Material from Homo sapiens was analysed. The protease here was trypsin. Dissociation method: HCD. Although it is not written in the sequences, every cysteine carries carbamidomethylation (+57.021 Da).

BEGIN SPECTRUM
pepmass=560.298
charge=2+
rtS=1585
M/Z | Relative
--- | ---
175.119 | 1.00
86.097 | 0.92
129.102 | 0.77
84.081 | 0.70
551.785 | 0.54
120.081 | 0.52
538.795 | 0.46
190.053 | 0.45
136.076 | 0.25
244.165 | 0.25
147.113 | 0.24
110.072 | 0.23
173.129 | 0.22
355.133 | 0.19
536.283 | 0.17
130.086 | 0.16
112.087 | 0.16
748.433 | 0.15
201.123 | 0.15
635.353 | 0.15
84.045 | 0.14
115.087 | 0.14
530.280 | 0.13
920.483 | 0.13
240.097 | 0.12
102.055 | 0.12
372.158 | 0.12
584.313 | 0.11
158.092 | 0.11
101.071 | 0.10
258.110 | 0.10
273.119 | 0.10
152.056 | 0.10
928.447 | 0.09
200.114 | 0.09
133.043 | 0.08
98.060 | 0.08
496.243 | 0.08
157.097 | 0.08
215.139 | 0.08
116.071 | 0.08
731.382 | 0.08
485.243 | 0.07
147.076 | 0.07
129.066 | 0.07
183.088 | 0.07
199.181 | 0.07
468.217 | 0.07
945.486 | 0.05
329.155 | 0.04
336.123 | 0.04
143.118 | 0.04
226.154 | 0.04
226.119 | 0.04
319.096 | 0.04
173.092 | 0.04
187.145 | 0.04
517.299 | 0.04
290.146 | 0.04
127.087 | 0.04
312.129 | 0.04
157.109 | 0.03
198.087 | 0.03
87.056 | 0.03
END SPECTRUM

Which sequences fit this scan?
{"[Carbamyl]-RGDIVFVDR": 0.99}

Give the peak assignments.
immonium L/I (86.097), immonium R-NH3 (112.087), immonium F (120.081), y1-H2O (157.109), y1-NH3 (158.092), y1 (175.119), b1 (200.114), y2-NH3 (273.119), y2 (290.146), b3-NH3 (355.133), b3 (372.158), b4-NH3 (468.217), b4 (485.243), y4 (536.283), prec-NH3^2 (551.785), b5 (584.313), y5 (635.353), b6 (731.382), y6 (748.433), y8 (920.483), b8-NH3 (928.447), b8 (945.486)

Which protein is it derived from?
Serine palmitoyltransferase 1 (SPTLC1, O15269), residues 181 to 189.

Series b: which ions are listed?
b1, b3, b4, b5, b6 and b8.

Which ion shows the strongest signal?
m/z 175.119: y1, the last residue (R), charge 1+.